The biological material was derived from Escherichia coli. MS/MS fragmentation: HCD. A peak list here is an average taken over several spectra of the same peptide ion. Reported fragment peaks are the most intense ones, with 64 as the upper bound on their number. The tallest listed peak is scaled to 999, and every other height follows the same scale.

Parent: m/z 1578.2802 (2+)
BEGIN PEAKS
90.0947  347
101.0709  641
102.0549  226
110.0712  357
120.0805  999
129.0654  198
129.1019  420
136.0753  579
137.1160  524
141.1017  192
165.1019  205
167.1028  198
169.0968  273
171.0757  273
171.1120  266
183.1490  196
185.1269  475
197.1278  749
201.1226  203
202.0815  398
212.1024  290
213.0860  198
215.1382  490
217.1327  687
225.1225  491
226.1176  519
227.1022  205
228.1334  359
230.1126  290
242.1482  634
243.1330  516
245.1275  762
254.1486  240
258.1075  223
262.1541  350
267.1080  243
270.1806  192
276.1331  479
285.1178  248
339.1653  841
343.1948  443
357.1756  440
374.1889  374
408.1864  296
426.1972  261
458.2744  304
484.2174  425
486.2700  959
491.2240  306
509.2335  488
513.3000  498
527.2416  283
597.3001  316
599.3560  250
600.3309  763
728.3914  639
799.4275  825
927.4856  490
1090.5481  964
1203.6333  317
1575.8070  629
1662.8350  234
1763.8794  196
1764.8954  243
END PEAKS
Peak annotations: Imm-Q 101.0709, a1 102.0549, Imm-F 120.0805, Imm-Y 136.0753, a2 215.1382, b2-H2O 225.1225, b2 243.1330, b3-H2O 339.1653, b3 357.1756, b4-H2O 426.1972, y5-NH3 486.2700, b5-H2O 527.2416, internal PFQ(deam)LL 600.3309
Candidate: ELNSTQPFQ(deam)LLETSPQFIYQ(deam)AQSGLTGR (prob. 0.05); else ELNSTQPFQLLETSPQFIYQ(deam)AQ(deam)SGLTGR (prob. 0.05); else ELNSTQPFQ(deam)LLETSPQFIYQAQ(deam)SGLTGR (prob. 0.05); else ELNSTQ(deam)PFQLLETSPQFIYQ(deam)AQSGLTGR (prob. 0.05); else other (prob. 0.80)
The doubt is over which residue is modified.